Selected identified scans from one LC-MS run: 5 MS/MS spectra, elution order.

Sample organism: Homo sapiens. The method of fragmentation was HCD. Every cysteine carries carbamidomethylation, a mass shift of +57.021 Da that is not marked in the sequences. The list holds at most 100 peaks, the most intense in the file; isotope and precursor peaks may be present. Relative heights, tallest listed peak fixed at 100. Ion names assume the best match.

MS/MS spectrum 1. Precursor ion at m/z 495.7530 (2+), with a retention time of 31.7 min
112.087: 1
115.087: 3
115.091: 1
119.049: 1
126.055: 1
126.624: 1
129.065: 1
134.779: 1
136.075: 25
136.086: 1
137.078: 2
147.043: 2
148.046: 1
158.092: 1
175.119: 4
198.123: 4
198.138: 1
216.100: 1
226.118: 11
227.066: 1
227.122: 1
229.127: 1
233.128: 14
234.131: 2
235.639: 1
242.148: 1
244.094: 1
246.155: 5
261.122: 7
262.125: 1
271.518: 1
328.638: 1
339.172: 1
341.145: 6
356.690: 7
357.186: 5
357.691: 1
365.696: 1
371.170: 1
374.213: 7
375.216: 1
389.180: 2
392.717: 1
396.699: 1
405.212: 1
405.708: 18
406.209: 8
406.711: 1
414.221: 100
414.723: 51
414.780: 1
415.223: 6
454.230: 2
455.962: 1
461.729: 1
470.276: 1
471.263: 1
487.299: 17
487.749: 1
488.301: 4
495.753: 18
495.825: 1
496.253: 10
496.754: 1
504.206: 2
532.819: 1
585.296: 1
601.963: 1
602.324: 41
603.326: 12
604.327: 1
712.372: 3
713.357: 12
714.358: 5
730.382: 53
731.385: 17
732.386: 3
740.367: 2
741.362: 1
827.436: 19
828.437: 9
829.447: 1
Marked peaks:
ion	m/z
imm R-NH3	112.087
imm Y	136.075
imm Y+i	137.078
y(1)-NH3	158.092
y(1)	175.119
int(PQ-CO)	198.123
int(PQ)	226.118
int(PQ)+i	227.122
y(2)-NH3	229.127
a(2)	233.128
a(2)+i	234.131
y(4)-NH3(2+)	235.639
int(LQ)	242.148
int(QD)	244.094
y(2)	246.155
b(2)	261.122
b(2)+i	262.125
int(PQD)	341.145
y(6)-H2O(2+)	356.690
y(3)-NH3	357.186
y(6)(2+)	365.696
b(3)-H2O	371.170
y(3)	374.213
y(3)+i	375.216
b(3)	389.180
y(7)-H2O(2+)	405.212
y(7)-NH3(2+)	405.708
y(7)-NH3(2+)+i	406.209
y(7)-NH3(2+)+2i	406.711
y(7)(2+)	414.221
y(7)(2+)+i	414.723
y(7)(2+)+2i	415.223
int(PQDL)	454.230
y(4)-NH3	470.276
y(4)	487.299
y(4)+i	488.301
parent(2+)	495.753
parent(2+)+i	496.253
parent(2+)+2i	496.754
b(4)	504.206
y(5)-NH3	585.296
y(5)	602.324
y(5)+i	603.326
y(5)+2i	604.327
y(6)-H2O	712.372
y(6)-NH3	713.357
y(6)-NH3+i	714.358
y(6)	730.382
y(6)+i	731.385
y(6)+2i	732.386
y(7)	827.436
y(7)+i	828.437
y(7)+2i	829.447
Top candidate: YPQDLQAR
ID confidence: very high
Precursor mass error: -1.6 ppm; Bonds covered: 7 of 7

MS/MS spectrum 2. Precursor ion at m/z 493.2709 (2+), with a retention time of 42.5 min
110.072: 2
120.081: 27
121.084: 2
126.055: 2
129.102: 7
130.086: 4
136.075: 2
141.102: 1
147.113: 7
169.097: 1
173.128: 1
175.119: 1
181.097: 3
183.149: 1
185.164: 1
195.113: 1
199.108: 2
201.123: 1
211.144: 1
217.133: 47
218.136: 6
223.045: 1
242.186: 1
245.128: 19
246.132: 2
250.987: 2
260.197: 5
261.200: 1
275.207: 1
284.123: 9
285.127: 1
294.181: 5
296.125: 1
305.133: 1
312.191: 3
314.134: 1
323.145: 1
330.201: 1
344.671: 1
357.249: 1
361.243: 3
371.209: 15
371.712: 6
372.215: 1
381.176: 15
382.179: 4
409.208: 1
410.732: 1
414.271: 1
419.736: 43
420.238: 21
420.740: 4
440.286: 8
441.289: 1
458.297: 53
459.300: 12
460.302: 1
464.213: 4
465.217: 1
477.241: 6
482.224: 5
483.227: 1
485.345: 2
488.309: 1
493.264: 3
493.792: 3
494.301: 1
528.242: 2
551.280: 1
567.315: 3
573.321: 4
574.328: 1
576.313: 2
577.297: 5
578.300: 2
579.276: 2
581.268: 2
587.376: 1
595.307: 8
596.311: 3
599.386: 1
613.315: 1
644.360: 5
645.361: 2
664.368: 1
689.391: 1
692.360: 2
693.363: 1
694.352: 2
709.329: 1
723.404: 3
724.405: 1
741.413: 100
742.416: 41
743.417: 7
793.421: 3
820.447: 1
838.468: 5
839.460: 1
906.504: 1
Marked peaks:
ion	m/z
imm F	120.081
imm F+i	121.084
y(1)-H2O	129.102
y(1)-NH3	130.086
int(PA-CO)	141.102
y(1)	147.113
int(PA)	169.097
int(PT-H2O)	181.097
int(PP)	195.113
int(PT)	199.108
a(2)	217.133
a(2)+i	218.136
y(2)-H2O	242.186
b(2)	245.128
b(2)+i	246.132
y(2)	260.197
y(2)+i	261.200
int(PAD)	284.123
int(PAD)+i	285.127
int(PTI-H2O)	294.181
int(DPT-H2O)	296.125
int(PTI)	312.191
int(DPT)	314.134
y(3)	361.243
y(7)(2+)	371.209
y(7)(2+)+i	371.712
y(7)(2+)+2i	372.215
int(PPAD)	381.176
int(PPAD)+i	382.179
y(8)-H2O(2+)	410.732
y(8)(2+)	419.736
y(8)(2+)+i	420.238
y(8)(2+)+2i	420.740
y(4)-H2O	440.286
y(4)-H2O+i	441.289
y(4)	458.297
y(4)+i	459.300
y(4)+2i	460.302
int(PADPT)	482.224
int(PADPT)+i	483.227
b(5)	528.242
y(5)	573.321
y(5)+i	574.328
int(PPADPT)	579.276
int(PADPTI)	595.307
int(PADPTI)+i	596.311
y(6)	644.360
y(6)+i	645.361
y(7)-H2O	723.404
y(7)-H2O+i	724.405
y(7)	741.413
y(7)+i	742.416
y(7)+2i	743.417
y(8)-H2O	820.447
y(8)	838.468
Top candidate: FPPADPTIK
ID confidence: very high
Precursor mass error: -0.8 ppm; Bonds covered: 8 of 8

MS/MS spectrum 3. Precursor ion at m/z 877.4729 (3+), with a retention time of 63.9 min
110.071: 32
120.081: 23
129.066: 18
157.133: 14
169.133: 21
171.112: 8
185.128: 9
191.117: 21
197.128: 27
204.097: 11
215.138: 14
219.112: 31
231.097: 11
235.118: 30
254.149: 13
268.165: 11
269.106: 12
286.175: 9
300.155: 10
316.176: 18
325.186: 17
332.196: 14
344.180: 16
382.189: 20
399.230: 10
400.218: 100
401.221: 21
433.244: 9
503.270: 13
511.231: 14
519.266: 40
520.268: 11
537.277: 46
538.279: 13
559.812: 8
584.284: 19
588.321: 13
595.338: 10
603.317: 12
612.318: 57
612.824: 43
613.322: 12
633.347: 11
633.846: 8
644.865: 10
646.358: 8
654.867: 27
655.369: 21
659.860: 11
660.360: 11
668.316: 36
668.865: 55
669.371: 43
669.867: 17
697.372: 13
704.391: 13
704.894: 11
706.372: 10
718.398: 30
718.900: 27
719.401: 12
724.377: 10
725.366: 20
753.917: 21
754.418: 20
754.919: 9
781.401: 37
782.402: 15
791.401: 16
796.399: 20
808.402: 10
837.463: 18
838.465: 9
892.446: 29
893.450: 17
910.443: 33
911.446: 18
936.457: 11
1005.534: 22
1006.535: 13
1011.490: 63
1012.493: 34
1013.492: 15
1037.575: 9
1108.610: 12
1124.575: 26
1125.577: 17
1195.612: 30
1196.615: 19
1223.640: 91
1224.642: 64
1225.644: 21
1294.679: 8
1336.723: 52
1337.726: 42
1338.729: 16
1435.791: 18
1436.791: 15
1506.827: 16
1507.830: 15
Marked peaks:
ion	m/z
imm H	110.071
imm F	120.081
y(2)-H2O	129.066
int(LA-CO)	157.133
int(PV-CO)	169.133
int(VA)	171.112
int(LA)	185.128
a(2)	191.117
int(PV)	197.128
y(3)	204.097
int(LT)	215.138
b(2)	219.112
int(TE)	231.097
int(PH)	235.118
int(PVG)	254.149
int(AIT-H2O)	268.165
int(MH)	269.106
int(AIT)	286.175
int(LAD)	300.155
int(PVGA)	325.186
b(3)	332.196
int(ITE)	344.180
int(LMH)	382.189
y(5)	400.218
y(5)+i	401.221
b(4)	433.244
int(ELMH)	511.231
y(6)	537.277
y(6)+i	538.279
b(12)-H2O(2+)	603.317
b(12)(2+)	612.318
b(12)(2+)+i	612.824
b(12)(2+)+2i	613.322
b(13)-H2O(2+)	659.860
b(13)-H2O(2+)+i	660.360
y(7)	668.316
b(13)(2+)	668.865
b(13)(2+)+i	669.371
b(13)(2+)+2i	669.867
y(14)(2+)	704.391
y(14)(2+)+i	704.894
b(7)-H2O	706.372
b(14)(2+)	718.398
b(14)(2+)+i	718.900
b(14)(2+)+2i	719.401
b(7)	724.377
b(15)(2+)	753.917
b(15)(2+)+i	754.418
b(15)(2+)+2i	754.919
y(8)	781.401
y(8)+i	782.402
b(8)	837.463
b(8)+i	838.465
y(9)	910.443
y(9)+i	911.446
y(10)	1011.490
y(10)+i	1012.493
y(10)+2i	1013.492
b(10)	1037.575
b(11)	1108.610
y(11)	1124.575
y(11)+i	1125.577
y(12)	1195.612
y(12)+i	1196.615
b(12)	1223.640
b(12)+i	1224.642
b(12)+2i	1225.644
y(13)	1294.679
b(13)	1336.723
b(13)+i	1337.726
b(13)+2i	1338.729
b(14)	1435.791
b(14)+i	1436.791
b(15)	1506.827
b(15)+i	1507.830
Top candidate: AFLTGPHISLADLVAITELMHPVGAG
ID confidence: very high
Precursor mass error: +1.2 ppm; Bonds covered: 18 of 25

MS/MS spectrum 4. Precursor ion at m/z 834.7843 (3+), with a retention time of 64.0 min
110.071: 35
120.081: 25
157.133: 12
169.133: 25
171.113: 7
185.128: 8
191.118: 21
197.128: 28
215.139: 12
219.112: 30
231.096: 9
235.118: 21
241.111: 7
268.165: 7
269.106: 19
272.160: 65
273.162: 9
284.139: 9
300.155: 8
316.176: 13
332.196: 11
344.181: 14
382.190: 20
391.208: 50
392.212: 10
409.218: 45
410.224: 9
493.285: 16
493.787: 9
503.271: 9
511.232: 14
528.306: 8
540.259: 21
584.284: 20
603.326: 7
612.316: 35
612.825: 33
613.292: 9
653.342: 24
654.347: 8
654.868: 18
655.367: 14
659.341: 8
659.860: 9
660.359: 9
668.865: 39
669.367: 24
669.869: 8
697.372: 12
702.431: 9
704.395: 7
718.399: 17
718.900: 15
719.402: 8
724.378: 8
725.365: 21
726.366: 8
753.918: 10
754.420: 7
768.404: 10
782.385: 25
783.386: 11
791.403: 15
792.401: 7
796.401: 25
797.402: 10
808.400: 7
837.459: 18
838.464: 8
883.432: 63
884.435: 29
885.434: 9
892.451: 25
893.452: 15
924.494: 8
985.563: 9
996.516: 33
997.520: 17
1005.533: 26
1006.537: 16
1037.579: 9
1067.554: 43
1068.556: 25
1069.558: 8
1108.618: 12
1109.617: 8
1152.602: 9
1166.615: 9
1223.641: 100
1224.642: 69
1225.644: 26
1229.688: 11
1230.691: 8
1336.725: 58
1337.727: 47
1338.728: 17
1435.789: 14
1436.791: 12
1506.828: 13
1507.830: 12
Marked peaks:
ion	m/z
imm H	110.071
imm F	120.081
int(LA-CO)	157.133
int(PV-CO)	169.133
int(VA)	171.113
int(LA)	185.128
a(2)	191.118
int(PV)	197.128
int(LT)	215.139
b(2)	219.112
int(TE)	231.096
int(PH)	235.118
int(MH-CO)	241.111
int(MH)	269.106
y(3)	272.160
y(3)+i	273.162
int(LAD)	300.155
b(3)	332.196
int(ITE)	344.181
int(LMH)	382.190
y(4)-H2O	391.208
y(4)-H2O+i	392.212
y(4)	409.218
y(4)+i	410.224
int(ELMH)	511.232
y(5)	540.259
y(6)	653.342
y(6)+i	654.347
b(13)-H2O(2+)	659.860
b(13)-H2O(2+)+i	660.359
b(13)(2+)	668.865
b(13)(2+)+i	669.367
b(13)(2+)+2i	669.869
b(14)(2+)	718.399
b(14)(2+)+i	718.900
b(14)(2+)+2i	719.402
b(7)	724.378
b(15)(2+)	753.918
b(15)(2+)+i	754.420
y(7)	782.385
y(7)+i	783.386
b(8)	837.459
b(8)+i	838.464
y(8)	883.432
y(8)+i	884.435
y(8)+2i	885.434
b(9)	924.494
y(9)	996.516
y(9)+i	997.520
b(10)	1037.579
y(10)	1067.554
y(10)+i	1068.556
y(10)+2i	1069.558
b(11)	1108.618
b(11)+i	1109.617
y(11)	1166.615
b(12)	1223.641
b(12)+i	1224.642
b(12)+2i	1225.644
b(13)	1336.725
b(13)+i	1337.727
b(13)+2i	1338.728
b(14)	1435.789
b(14)+i	1436.791
b(15)	1506.828
b(15)+i	1507.830
Top candidate: AFLTGPHISLADLVAITELMHPVG
ID confidence: very high
Precursor mass error: -1.7 ppm; Bonds covered: 17 of 23

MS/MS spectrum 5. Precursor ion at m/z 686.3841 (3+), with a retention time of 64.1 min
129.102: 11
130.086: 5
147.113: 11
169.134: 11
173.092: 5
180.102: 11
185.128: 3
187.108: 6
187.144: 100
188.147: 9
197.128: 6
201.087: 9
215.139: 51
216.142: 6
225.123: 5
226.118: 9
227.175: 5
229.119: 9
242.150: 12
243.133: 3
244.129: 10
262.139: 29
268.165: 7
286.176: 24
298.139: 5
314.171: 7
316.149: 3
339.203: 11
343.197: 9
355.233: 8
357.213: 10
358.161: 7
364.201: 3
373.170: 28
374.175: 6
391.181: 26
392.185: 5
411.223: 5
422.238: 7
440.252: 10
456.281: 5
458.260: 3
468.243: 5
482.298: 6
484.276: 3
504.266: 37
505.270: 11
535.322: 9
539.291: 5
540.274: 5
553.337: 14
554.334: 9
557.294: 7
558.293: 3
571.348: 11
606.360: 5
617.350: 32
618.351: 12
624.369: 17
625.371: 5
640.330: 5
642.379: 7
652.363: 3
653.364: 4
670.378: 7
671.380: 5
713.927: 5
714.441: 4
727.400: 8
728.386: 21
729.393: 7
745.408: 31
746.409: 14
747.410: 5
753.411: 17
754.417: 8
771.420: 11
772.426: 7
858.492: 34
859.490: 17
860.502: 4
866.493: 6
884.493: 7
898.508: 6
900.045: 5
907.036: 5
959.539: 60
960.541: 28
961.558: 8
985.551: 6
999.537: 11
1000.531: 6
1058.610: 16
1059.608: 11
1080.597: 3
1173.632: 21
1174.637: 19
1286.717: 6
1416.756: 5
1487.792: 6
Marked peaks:
ion	m/z
y(1)-H2O	129.102
y(1)-NH3	130.086
y(1)	147.113
int(AT)	173.092
int(LA)	185.128
a(2)	187.144
a(2)+i	188.147
b(2)-H2O	197.128
int(AE)	201.087
b(2)	215.139
b(2)+i	216.142
int(EL-H2O)	225.123
int(LL)	227.175
int(LD)	229.119
int(LQ)	242.150
int(EL)	243.133
y(2)-H2O	244.129
y(2)	262.139
b(3)-H2O	268.165
b(3)	286.176
int(DVT-H2O)	298.139
int(LAE)	314.171
int(DVT)	316.149
b(4)-H2O	339.203
int(TLQ)	343.197
int(LQL)	355.233
b(4)	357.213
int(ELD)	358.161
y(6)-H2O(2+)	364.201
y(3)-H2O	373.170
y(3)-H2O+i	374.175
y(3)	391.181
y(3)+i	392.185
b(5)-H2O	440.252
int(TLQL)	456.281
b(5)	458.260
int(QLLE)	484.276
y(4)	504.266
y(4)+i	505.270
b(6)-H2O	553.337
b(6)	571.348
y(5)	617.350
y(5)+i	618.351
b(7)-H2O	624.369
b(7)-H2O+i	625.371
b(7)	642.379
y(6)-H2O	727.400
y(6)-NH3	728.386
y(6)-NH3+i	729.393
y(6)	745.408
y(6)+i	746.409
y(6)+2i	747.410
b(8)-H2O	753.411
b(8)-H2O+i	754.417
b(8)	771.420
b(8)+i	772.426
y(7)	858.492
y(7)+i	859.490
b(9)-H2O	866.493
y(8)	959.539
y(8)+i	960.541
b(10)	999.537
b(10)+i	1000.531
y(9)	1058.610
y(9)+i	1059.608
b(11)-H2O	1080.597
y(10)	1173.632
y(10)+i	1174.637
y(11)	1286.717
Top candidate: TLAATLAELDVTLQLLEDK
ID confidence: very high
Precursor mass error: +0.1 ppm; Bonds covered: 17 of 18